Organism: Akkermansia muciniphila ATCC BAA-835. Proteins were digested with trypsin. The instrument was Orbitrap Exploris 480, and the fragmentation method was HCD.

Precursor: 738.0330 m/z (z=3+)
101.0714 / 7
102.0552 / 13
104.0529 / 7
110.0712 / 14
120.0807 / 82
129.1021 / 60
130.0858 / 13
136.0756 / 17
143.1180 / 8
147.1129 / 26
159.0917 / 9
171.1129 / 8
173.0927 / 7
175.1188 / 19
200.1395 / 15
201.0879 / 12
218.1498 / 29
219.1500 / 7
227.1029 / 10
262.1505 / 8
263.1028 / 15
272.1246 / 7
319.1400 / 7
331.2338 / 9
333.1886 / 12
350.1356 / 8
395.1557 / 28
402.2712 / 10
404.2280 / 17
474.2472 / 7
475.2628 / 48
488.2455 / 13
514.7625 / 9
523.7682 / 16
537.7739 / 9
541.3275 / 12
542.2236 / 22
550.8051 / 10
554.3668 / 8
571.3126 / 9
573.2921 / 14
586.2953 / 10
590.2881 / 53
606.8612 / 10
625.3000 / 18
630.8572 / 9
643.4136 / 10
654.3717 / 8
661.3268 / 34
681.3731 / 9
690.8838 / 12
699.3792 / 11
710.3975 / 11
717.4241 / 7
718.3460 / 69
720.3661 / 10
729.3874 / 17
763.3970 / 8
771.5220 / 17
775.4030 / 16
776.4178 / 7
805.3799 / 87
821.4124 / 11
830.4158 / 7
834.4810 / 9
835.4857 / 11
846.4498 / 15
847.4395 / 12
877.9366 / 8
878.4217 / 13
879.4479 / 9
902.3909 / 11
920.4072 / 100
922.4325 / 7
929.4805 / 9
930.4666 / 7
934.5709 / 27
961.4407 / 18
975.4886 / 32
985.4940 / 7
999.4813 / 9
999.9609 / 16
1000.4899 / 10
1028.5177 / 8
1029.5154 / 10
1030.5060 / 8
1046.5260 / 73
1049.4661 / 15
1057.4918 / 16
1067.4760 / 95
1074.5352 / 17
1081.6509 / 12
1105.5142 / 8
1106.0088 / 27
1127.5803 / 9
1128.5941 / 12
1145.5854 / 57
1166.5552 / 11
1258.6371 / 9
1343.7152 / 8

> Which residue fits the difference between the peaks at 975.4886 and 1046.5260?
The peaks are 71.0374 apart, matching alanine (A) with residue mass 71.0371.

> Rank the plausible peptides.
AKGTVNGFAEAVFDSGADAAASR (very likely, 90%)

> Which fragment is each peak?
102.0552 imm. E, 120.0807 b3-H2O++, 143.1180 AV-CO internal, 171.1129 AV internal, 173.0927 AE-CO internal, 175.1188 y1, 200.1395 b2, 201.0879 AE internal, 262.1505 y2, 263.1028 FD internal, 272.1246 AEA internal, 319.1400 NGF internal, 333.1886 y3, 350.1356 FDS internal, 404.2280 y4, 475.2628 y5, 488.2455 b10++, 514.7625 b11-H2O++, 523.7682 b11++, 571.3126 b6, 590.2881 y6, 661.3268 y7, 718.3460 y8, 775.4030 b8, 805.3799 y9, 846.4498 b9, 902.3909 y10-H2O, 920.4072 y10, 975.4886 b10, 1028.5177 b11-H2O, 1029.5154 b11-H2O isotope, 1046.5260 b11, 1049.4661 y11-H2O, 1067.4760 y11, 1127.5803 b12-H2O, 1145.5854 b12, 1166.5552 y12

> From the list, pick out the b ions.
b2, b6, b8, b9, b10, b11 and b12.

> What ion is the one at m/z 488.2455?
What appears at m/z 488.2455 is b10++, namely the first 10 residues (AKGTVNGFAE), charge 2+.

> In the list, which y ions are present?
y1, y2, y3, y4, y5, y6, y7, y8, y9, y10, y11 and y12.

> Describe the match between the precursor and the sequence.
The theoretical value, m/z 738.0258, yields a relative error of +9.7 ppm.